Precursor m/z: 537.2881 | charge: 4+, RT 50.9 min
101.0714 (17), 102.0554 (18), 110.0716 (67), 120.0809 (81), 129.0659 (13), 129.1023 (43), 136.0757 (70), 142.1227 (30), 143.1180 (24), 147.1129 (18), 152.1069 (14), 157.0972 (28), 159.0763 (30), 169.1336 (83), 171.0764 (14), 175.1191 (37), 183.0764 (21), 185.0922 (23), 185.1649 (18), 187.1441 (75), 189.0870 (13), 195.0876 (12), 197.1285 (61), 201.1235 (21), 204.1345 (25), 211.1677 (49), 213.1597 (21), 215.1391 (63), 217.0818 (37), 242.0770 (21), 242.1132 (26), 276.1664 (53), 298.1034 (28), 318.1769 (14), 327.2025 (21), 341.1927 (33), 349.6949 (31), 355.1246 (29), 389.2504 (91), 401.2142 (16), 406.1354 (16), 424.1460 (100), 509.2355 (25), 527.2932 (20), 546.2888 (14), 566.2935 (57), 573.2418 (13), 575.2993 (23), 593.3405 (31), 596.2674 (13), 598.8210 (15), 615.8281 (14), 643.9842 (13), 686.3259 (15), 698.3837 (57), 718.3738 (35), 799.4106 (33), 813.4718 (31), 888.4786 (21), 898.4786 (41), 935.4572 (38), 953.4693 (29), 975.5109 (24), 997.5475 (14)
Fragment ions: 389.2504 [y3], 120.0809 [immonium F], 136.0757 [immonium Y], 110.0716 [immonium H], 566.2935 [y11-H2O++], 276.1664 [y2], 898.4786 [b8], 935.4572 [y9-H2O], 175.1191 [y1], 799.4106 [b7], 593.3405 [y5], 953.4693 [y9], 575.2993 [y11++], 686.3259 [b6], 615.8281 [y12-H2O++], 997.5475 [b9], 573.2418 [b5]
Best hit: NGYHTILVVPVASSDGFITR
Match probability: 0.99
Mods: none; Theoretical neutral mass: 2145.1219 Da; Precursor mass error: +0.7 ppm; Bonds covered: 10 of 19; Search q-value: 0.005; Protein: Probable phosphatase YqeG (yqeG, P54452); Location: 130-149; Measured neutral mass: 2145.123 Da; Order taken from the database: N1-T5, P10-V11, A12-D15, G16-F17

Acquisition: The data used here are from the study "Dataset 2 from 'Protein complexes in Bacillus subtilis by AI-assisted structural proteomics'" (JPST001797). Species: Bacillus subtilis subsp. subtilis str. 168. Sample conditions: strain: 168; material: cell debris (insoluble fraction); treatment: in-cell crosslinking with DSSO; fraction: SCX 6, SEC 8. For digestion, trypsin was used. Spectra were acquired on Q Exactive HF.